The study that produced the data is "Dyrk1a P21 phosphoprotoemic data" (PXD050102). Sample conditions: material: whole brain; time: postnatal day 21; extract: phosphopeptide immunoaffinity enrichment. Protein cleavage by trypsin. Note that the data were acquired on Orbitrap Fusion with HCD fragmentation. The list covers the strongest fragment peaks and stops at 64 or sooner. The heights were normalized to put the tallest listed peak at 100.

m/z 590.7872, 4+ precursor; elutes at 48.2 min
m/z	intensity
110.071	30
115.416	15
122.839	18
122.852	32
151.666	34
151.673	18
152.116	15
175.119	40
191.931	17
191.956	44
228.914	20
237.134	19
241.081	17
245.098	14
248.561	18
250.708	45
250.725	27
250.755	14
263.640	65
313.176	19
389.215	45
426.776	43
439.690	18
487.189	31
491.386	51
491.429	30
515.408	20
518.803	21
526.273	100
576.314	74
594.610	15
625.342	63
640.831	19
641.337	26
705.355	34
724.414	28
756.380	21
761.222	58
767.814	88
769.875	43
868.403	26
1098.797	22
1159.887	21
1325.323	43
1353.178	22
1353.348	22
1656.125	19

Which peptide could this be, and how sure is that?
(tmtpro)-K(tmtpro)DS(ph)DDEEEVVHVDR, 99%

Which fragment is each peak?
526.273: y4, 576.314: b5-H3PO4(2+), 263.640: y4(2+), 625.342: y5, 389.215: y3, 426.776: b2(2+), 769.875: b8-H3PO4(2+), 175.119: y1, 705.355: b7-H3PO4(2+), 110.071: H immonium, 724.414: y6, 868.403: b9(2+), 641.337: b6-H3PO4(2+) M+1, 518.803: b4-H3PO4(2+), 237.134: internal VH, 313.176: y5(2+), 640.831: b6-H3PO4(2+)

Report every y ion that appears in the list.
y1, y3, y4, y5 and y6.

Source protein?
Syntaxin-1B (Stx1b, P61264), residues 12 to 25.

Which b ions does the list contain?
b2 and b9.

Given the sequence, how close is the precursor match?
Calculated m/z: 590.7870; error: +0.3 ppm.